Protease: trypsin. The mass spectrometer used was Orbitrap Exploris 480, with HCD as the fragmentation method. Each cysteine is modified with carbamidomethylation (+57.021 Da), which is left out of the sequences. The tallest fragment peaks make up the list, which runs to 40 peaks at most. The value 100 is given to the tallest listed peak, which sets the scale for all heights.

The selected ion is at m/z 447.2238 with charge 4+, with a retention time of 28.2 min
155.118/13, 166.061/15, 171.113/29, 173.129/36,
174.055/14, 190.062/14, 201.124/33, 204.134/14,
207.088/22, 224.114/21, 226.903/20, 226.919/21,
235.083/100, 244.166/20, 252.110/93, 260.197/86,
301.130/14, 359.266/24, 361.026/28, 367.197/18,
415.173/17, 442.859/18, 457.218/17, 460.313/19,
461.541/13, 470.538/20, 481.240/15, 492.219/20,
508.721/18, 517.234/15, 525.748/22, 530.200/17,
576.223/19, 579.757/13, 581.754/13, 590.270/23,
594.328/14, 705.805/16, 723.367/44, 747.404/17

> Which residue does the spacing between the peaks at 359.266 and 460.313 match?
The gap is 101.047, which matches threonine (T), residue mass 101.048.

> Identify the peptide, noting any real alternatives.
NHYDNLRHEM[+15.9949]TVLK
Confidence in the match: 99%

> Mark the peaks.
260.197	y2
359.266	y3
460.313	y4
252.110	b2
415.173	b3
530.200	b4
457.218	b7++
525.748	b8++
590.270	b9++
442.859	b10+++
235.083	b2-NH3
517.234	b8-NH3++
581.754	b9-NH3++
705.805	b11-NH3++
224.114	a2
173.129	internal TV-CO
201.124	internal TV
301.130	internal HY

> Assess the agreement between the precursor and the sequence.
Calculated m/z 447.2230 implies an error of +1.8 ppm.

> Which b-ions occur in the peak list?
b2, b3, b4, b7, b8, b9 and b10.

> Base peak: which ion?
It is b2-NH3 at m/z 235.083: the first 2 residues (NH), charge 1+ after loss of ammonia.